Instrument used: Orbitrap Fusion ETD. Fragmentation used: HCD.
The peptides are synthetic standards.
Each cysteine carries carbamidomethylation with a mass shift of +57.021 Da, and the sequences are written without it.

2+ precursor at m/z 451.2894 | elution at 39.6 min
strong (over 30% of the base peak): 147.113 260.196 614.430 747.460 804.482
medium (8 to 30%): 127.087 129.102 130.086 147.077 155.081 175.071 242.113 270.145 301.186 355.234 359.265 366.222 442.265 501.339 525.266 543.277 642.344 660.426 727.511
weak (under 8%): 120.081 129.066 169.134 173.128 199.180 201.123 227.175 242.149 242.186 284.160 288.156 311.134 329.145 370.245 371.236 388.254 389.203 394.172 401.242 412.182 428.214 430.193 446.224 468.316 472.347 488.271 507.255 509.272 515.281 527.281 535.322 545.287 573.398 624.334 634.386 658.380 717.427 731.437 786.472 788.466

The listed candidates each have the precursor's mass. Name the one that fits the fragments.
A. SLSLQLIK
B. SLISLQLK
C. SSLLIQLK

The answer is C.

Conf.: 98%
Assigned peaks:
  129.102 y1-H2O
  130.086 y1-NH3
  147.077 a2
  147.113 y1
  175.071 b2
  242.186 y2-H2O
  260.196 y2
  270.145 b3-H2O
  288.156 b3
  355.234 int. LIQ
  370.245 y3-H2O
  388.254 y3
  401.242 b4
  468.316 int. LLIQ
  501.339 y4
  614.430 y5
  727.511 y6